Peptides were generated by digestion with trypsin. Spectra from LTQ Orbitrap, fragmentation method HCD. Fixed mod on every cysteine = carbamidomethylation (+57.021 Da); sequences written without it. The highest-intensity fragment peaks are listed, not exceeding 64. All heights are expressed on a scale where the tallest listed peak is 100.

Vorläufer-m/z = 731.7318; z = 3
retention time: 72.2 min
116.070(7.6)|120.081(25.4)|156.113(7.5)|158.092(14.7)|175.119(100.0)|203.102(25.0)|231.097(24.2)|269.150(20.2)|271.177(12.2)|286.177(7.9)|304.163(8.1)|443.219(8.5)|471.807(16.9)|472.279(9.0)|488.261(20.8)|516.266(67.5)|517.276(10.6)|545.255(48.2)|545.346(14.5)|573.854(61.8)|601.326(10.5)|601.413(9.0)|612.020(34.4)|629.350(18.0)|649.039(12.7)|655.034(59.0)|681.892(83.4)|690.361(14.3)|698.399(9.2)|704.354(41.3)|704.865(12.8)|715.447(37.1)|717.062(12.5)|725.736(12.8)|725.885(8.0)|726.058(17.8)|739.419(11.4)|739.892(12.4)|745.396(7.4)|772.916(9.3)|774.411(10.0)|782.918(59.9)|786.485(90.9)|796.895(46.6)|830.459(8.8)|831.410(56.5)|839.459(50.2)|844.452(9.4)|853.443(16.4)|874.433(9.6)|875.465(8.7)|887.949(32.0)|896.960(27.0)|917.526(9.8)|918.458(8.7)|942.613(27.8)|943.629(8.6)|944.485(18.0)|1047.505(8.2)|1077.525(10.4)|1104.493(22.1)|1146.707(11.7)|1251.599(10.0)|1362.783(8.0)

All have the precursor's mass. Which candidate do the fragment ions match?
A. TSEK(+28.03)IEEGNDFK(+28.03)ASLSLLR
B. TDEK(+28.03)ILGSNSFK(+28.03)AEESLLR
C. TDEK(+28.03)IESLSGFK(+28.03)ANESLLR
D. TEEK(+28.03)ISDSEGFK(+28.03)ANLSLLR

Option D. For the b and y ions, the match counts are 6 for A, 4 for B, 8 for C and 26 for D.

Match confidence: strong, 90%
Matched peaks: 175.119 = y(1), 601.413 = y(5), 715.447 = y(6), 786.485 = y(7), 942.613 = y(8), 471.807 = y(8)++, 545.346 = y(9)++, 1146.707 = y(10), 573.854 = y(10)++, 1362.783 = y(12), 681.892 = y(12)++, 739.419 = y(13)++, 782.918 = y(14)++, 839.459 = y(15)++, 917.526 = y(16)++, 612.020 = y(16)+++, 655.034 = y(17)+++, 231.097 = b(2), 516.266 = b(4), 629.350 = b(5), 831.410 = b(7), 918.458 = b(8), 1047.505 = b(9), 1104.493 = b(10), 704.354 = b(12)++, 796.895 = b(14)++, 853.443 = b(15)++, 896.960 = b(16)++, 158.092 = y(1)-NH3, 271.177 = y(2)-NH3, 774.411 = y(14)-NH3++, 830.459 = y(15)-H2O++, 887.949 = b(16)-H2O++, 944.485 = b(17)-H2O++, 203.102 = a(2), 725.736 = p-H2O+++, 726.058 = p-NH3+++, 286.177 = internal-EK(+28.03), 472.279 = internal-K(+28.03)ISD, 120.081 = Imm-F